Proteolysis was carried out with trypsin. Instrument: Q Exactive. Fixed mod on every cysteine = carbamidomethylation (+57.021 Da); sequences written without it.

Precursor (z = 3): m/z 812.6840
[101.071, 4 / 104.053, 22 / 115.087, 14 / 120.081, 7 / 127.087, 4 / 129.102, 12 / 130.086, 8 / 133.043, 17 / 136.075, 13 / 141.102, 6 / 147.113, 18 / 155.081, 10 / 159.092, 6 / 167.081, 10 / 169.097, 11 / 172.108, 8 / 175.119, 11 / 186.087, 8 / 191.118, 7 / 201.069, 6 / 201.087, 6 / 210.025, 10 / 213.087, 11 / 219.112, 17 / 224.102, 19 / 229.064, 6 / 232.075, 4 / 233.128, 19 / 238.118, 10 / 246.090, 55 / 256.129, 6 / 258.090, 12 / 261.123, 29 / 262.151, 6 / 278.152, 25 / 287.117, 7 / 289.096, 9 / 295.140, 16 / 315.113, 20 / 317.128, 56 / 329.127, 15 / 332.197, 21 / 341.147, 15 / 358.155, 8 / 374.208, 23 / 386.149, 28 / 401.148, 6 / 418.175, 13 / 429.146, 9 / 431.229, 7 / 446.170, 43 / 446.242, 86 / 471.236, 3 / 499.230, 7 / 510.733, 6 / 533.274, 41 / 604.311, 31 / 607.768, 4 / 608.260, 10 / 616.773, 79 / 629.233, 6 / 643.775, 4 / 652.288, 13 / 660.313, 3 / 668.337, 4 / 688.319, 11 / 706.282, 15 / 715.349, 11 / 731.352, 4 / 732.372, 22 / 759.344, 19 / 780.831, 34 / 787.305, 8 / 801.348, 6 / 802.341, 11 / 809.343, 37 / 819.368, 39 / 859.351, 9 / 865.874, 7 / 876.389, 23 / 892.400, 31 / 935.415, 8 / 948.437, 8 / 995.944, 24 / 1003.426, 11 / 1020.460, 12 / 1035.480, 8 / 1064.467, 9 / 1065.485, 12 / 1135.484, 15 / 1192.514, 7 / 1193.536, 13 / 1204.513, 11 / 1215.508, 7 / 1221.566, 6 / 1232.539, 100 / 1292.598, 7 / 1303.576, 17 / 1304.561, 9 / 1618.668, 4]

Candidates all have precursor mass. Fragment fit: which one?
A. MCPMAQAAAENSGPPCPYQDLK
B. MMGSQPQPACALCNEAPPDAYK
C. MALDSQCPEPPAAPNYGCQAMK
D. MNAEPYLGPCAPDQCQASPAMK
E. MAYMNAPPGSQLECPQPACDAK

D fits best. Matched b and y ion counts: 2 for A, 1 for B, 3 for C, 24 for D and 3 for E.

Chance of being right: 0.99
What each peak is: 1232.539 y11; 446.242 y4; 616.773 y11++; 317.128 b3; 246.090 b2; 446.170 b4; 533.274 y5; 819.368 b7; 809.343 y15++; 780.831 y14++; 604.311 y6; 892.400 y8; 261.123 y2-NH3; 386.149 GPCA internal; 278.152 y2; 995.944 y18++; 876.389 b8; 374.208 PYL internal; 732.372 y7; 104.053 immonium M; 315.113 GPC internal; 147.113 y1; 133.043 immonium C(cam); 1303.576 y12; 341.147 PDQ internal; 329.127 PCA internal; 706.282 b6; 1135.484 y10; 418.175 a4; 652.288 y12++; 136.075 immonium Y; 1020.460 y9; 129.102 y1-H2O; 258.090 PC internal; 1003.426 y9-NH3; 715.349 y7-NH3; 802.341 b7-NH3; 213.087 PD internal; 169.097 AP internal; 1204.513 b11; 238.118 ASP-H2O internal; 155.081 GP internal; 608.260 y11-NH3++; 429.146 b4-NH3; 289.096 QC internal; 130.086 y1-NH3; 186.087 NA internal; 431.229 PYLG internal; 1215.508 y11-NH3; 256.129 ASP internal; 510.733 y9++; 201.087 AE internal; 141.102 AP-CO internal; 229.064 b2-NH3; 629.233 PDQCQ internal; 643.775 y12-NH3++; 607.768 y11-H2O++; 127.087 GP-CO internal; 232.075 CA internal; 101.071 immonium Q